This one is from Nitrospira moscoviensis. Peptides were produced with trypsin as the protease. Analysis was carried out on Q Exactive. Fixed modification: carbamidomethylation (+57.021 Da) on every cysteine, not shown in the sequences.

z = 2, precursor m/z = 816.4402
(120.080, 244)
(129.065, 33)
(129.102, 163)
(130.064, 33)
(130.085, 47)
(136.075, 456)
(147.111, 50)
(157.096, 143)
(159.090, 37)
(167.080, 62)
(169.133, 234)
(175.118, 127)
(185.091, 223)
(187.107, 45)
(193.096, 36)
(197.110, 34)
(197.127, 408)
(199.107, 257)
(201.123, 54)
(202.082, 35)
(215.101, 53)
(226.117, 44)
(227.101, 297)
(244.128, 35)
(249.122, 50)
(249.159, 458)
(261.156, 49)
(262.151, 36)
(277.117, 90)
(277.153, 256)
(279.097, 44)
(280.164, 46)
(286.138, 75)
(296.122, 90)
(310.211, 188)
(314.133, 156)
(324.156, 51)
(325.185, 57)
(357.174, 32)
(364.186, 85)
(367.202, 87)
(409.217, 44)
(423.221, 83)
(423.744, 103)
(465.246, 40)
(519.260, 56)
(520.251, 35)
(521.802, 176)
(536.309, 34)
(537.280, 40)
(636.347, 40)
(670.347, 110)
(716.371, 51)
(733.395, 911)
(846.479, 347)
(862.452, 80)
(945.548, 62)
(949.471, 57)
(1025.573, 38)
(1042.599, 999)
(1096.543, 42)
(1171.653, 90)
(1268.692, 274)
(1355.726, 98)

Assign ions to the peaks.
mz,ion
175.12,y1 +R
262.15,y2 +S
409.22,y3 +F
537.28,y4 +Q
636.35,y5 +V
733.40,y6 +P
846.48,y7 +L
423.74,y7^2+
945.55,y8 +V
1042.60,y9 +P
521.80,y9^2+
1171.65,y10 +E
1268.69,y11 +P
1355.73,y12 +S
277.15,b2 +YL
364.19,b3 +S
520.25,y4-17
716.37,y6-17
1025.57,y9-17
249.16,a2
157.10,int SP-28
167.08,int SP-18
169.13,int PV-28
185.09,int SP
197.13,int PV
199.11,int PE-28
201.12,int LS
227.10,int PE
296.12,int SPE-18
310.21,int PVL
314.13,int SPE
324.16,int PEP
325.19,int PVQ
423.22,int PEPV
536.31,int PEPVL
120.08,imm(F)
136.08,imm(Y)

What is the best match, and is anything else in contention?
YLSPEPVLPVQFSR, 99%

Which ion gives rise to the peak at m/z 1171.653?
The peak at m/z 1171.653 is the ion y10, which here means the last 10 residues (EPVLPVQFSR), charge 1+.

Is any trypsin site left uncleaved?
Zero.

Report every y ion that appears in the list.
y1, y2, y3, y4, y5, y6, y7, y8, y9, y10, y11 and y12.

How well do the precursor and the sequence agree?
The computed m/z is 816.4432; the error is therefore -3.7 ppm.